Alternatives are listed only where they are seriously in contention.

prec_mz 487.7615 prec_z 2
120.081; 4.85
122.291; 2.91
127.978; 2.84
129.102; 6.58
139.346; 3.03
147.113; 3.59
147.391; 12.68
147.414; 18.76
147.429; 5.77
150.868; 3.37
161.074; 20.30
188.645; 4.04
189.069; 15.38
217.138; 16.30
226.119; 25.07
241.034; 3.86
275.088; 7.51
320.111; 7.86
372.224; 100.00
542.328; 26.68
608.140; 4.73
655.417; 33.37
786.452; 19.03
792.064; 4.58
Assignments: 147.11: y1, 372.22: y3, 542.33: y5, 655.42: y6, 786.45: y7, 189.07: b2, 320.11: b3, 129.10: y1-H2O, 161.07: a2, 226.12: internal PQ
Match: GMMLGIPQK (99%)
Calculated monoisotopic mass: 973.5089 Da | Share of listed intensity explained: 73%

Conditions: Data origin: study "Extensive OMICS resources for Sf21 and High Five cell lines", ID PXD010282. The study's record names Spodoptera frugiperda and Trichoplusia ni. Sample conditions: strain: High Five; material: cells; extract: tryptic peptides, high pH reversed-phase prefractionated; method: MaxQuant Andromeda peak list, HCD FTMS. Protease used: trypsin. Fragments with a clear isotope pattern were recalculated as singly charged ions.